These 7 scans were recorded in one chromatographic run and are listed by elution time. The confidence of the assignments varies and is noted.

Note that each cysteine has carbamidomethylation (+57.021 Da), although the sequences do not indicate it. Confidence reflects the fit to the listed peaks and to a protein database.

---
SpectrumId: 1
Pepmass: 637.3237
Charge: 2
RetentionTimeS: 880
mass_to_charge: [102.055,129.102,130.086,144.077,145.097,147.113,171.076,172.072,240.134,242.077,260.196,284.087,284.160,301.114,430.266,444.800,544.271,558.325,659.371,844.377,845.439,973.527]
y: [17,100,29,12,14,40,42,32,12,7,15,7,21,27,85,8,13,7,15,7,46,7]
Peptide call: NGEKGETGAP(+15.99)GLK
Estimated probability: 75%
Measured neutral mass: 1272.633 Da
Ions assigned: 147.11 [y1] | 260.20 [y2] | 430.27 [y4] | 558.33 [y6] | 659.37 [y7] | 845.44 [y9] | 973.53 [y10] | 172.07 [b2] | 301.11 [b3] | 844.38 [b9] | 129.10 [y1-18] | 130.09 [y1-17] | 284.09 [b3-17] | 144.08 [a2] | 171.08 [P(+15.99)G internal] | 284.16 [P(+15.99)GL internal] | 102.06 [imm(E)]

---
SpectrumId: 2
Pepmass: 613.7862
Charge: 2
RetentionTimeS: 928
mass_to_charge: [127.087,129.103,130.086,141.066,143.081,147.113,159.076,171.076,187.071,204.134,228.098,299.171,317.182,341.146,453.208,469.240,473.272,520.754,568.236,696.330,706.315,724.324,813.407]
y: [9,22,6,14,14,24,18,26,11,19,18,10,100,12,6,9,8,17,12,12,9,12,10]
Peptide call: GEP(+15.99)GGPGADGVP(+15.99)GK
Estimated probability: 65%
Measured neutral mass: 1225.558 Da
Ions assigned: 147.11 [y1] | 204.13 [y2] | 317.18 [y3] | 473.27 [y5] | 813.41 [y9] | 520.75 [y12^2] | 187.07 [b2] | 568.24 [b7] | 129.10 [y1-18] | 130.09 [y1-17] | 299.17 [y3-18] | 159.08 [a2] | 143.08 [P(+15.99)G-28 internal] | 171.08 [P(+15.99)G internal] | 228.10 [P(+15.99)GG internal] | 341.15 [PGAD internal] | 453.21 [P(+15.99)GGPGA internal]

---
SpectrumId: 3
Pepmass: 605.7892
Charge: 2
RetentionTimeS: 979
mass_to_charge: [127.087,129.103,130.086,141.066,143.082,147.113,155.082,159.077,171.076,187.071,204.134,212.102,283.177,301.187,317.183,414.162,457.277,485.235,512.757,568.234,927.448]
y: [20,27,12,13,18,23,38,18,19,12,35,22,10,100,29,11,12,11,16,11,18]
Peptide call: GEPGGP(+15.99)GADGVPGK
Estimated probability: 35%
Runners-up: GEP(+15.99)GGPGADGVPGK, probability 25%
Measured neutral mass: 1209.564 Da
Ions assigned, assuming the first: 147.11 [y1] | 204.13 [y2] | 301.19 [y3] | 457.28 [y5] | 927.45 [y11] | 512.76 [y12^2] | 187.07 [b2] | 568.23 [b7] | 129.10 [y1-18] | 130.09 [y1-17] | 283.18 [y3-18] | 159.08 [a2] | 127.09 [PG-28 internal] | 143.08 [GP(+15.99)-28 internal] | 155.08 [PG internal] | 171.08 [GP(+15.99) internal] | 212.10 [PGG internal] | 414.16 [P(+15.99)GADG internal]

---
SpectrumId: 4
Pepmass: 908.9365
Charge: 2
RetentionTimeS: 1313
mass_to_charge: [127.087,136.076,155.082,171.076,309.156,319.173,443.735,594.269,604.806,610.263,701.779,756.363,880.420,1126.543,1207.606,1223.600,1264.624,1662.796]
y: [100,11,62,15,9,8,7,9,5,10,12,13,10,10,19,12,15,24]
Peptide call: GPP(+15.99)GPMGPP(+15.99)GLAGPPGESGR
Estimated probability: 15%
Runners-up: GPPGPM(+15.99)GPP(+15.99)GLAGPPGESGR, probability 10%; GPPGP(+15.99)MGPP(+15.99)GLAGPPGESGR, probability 10%
Measured neutral mass: 1815.858 Da
Ions assigned, assuming the first: 319.17 [y3] | 756.36 [y8] | 1207.61 [y13] | 1264.62 [y14] | 1662.80 [y18] | 880.42 [y19^2] | 155.08 [b2] | 610.26 [b7] | 127.09 [a2] | 171.08 [P(+15.99)G internal] | 309.16 [GPPG internal]

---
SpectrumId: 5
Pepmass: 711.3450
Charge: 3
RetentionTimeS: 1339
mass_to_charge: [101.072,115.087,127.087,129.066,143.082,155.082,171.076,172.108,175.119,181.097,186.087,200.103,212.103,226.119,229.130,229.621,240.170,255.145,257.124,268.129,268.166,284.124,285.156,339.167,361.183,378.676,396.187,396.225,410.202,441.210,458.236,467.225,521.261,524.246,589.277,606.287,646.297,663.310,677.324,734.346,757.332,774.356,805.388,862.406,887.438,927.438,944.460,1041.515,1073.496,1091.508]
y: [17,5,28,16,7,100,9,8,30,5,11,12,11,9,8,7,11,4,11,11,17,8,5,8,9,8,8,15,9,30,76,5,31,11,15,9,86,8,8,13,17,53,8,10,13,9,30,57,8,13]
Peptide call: GAAGPP(+15.99)GPP(+15.99)GAAGTPGLQGMPGER
Estimated probability: 65%
Measured neutral mass: 2131.013 Da
Ions assigned: 175.12 [y1] | 361.18 [y3] | 181.10 [y3^2] | 458.24 [y4] | 229.62 [y4^2] | 589.28 [y5] | 646.30 [y6] | 774.36 [y7] | 887.44 [y8] | 944.46 [y9] | 1041.52 [y10] | 521.26 [y10^2] | 129.07 [b2] | 200.10 [b3] | 257.12 [b4] | 467.23 [b6] | 524.25 [b7] | 734.35 [b9] | 862.41 [b11] | 1091.51 [b14] | 441.21 [y4-17] | 757.33 [y7-17] | 378.68 [y7-18^2] | 927.44 [y9-17] | 1073.50 [b14-18] | 101.07 [a2] | 172.11 [a3] | 229.13 [a4] | 115.09 [AA-28 internal] | 127.09 [GP-28 internal] | 143.08 [AA internal] | 155.08 [GP internal] | 171.08 [P(+15.99)G internal] | 186.09 [QG internal] | 226.12 [AGP internal] | 268.13 [GPP(+15.99) internal] | 268.17 [PGL internal] | 284.12 [PGE internal] | 339.17 [AGPP(+15.99) internal] | 396.23 [PGLQ internal] | 410.20 [PP(+15.99)GAA internal]

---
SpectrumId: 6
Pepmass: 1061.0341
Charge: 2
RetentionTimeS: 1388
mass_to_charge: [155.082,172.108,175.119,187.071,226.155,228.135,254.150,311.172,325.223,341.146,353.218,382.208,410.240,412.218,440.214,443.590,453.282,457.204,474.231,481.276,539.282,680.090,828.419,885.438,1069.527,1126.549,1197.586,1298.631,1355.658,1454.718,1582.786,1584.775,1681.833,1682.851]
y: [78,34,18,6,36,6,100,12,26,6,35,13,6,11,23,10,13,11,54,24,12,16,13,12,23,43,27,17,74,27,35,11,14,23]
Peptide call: GEPGVVGAVGTAGPSGPSGLP(+15.99)GER
Estimated probability: 70%
Measured neutral mass: 2120.054 Da
Ions assigned: 175.12 [y1] | 474.23 [y4] | 828.42 [y8] | 885.44 [y9] | 1069.53 [y11] | 1126.55 [y12] | 1197.59 [y13] | 1298.63 [y14] | 1355.66 [y15] | 1454.72 [y16] | 1582.79 [y18] | 187.07 [b2] | 341.15 [b4] | 440.21 [b5] | 539.28 [b6] | 457.20 [y4-17] | 412.22 [a5] | 155.08 [PG internal] | 228.14 [VGA internal] | 254.15 [PGV internal] | 353.22 [PGVV internal] | 410.24 [PGVVG internal] | 481.28 [PGVVGA internal]

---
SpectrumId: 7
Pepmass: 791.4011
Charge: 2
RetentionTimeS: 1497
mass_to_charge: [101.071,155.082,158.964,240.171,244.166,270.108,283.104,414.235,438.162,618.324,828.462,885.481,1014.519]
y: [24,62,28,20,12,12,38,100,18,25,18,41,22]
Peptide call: QGDPGIEGPIGFP(+15.99)GPK
Estimated probability: 40%
Measured neutral mass: 1580.788 Da
Ions assigned: 244.17 [y2] | 414.24 [y4] | 618.32 [y6] | 828.46 [y8] | 885.48 [y9] | 1014.52 [y10] | 283.10 [b3-18] | 438.16 [b5-17] | 101.07 [a1] | 155.08 [PG internal] | 270.11 [GDP internal]

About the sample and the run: Organism(s): Homo sapiens. Recorded for this sample: material: Achilles tendon; extract: interfascicular matrix (laser capture). Digestion protease: trypsin. Spectra from Q Exactive.